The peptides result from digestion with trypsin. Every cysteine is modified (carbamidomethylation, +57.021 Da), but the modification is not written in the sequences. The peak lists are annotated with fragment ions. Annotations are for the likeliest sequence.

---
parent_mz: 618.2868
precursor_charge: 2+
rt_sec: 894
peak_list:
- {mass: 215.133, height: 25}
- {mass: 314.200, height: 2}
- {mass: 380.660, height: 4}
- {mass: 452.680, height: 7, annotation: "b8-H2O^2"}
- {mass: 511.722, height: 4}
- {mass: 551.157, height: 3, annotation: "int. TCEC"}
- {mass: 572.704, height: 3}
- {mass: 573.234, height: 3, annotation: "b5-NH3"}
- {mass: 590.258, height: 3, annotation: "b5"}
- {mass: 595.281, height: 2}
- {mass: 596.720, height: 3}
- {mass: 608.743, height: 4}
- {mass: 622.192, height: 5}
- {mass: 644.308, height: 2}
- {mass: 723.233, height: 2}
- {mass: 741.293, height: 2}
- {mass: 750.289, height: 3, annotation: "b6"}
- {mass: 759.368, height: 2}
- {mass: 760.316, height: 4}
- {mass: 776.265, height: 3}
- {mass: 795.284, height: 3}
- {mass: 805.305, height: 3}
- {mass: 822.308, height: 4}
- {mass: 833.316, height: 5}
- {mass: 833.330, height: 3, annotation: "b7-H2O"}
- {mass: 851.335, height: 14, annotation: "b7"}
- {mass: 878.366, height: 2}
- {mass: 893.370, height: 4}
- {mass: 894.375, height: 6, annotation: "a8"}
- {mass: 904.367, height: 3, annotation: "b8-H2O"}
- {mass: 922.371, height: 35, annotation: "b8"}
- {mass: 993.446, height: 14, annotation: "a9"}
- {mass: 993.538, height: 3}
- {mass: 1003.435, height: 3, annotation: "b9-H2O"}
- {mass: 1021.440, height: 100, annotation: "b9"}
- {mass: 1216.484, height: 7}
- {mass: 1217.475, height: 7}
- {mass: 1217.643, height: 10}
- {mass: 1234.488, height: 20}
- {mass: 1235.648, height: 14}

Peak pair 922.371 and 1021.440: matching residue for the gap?
The two peaks differ by 99.069; this matches valine (V), residue mass 99.068.

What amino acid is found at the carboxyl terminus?
Valine, V.

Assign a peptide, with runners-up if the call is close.
KATCECTAVPV
Confidence: secure, 99%
Alternatives: none found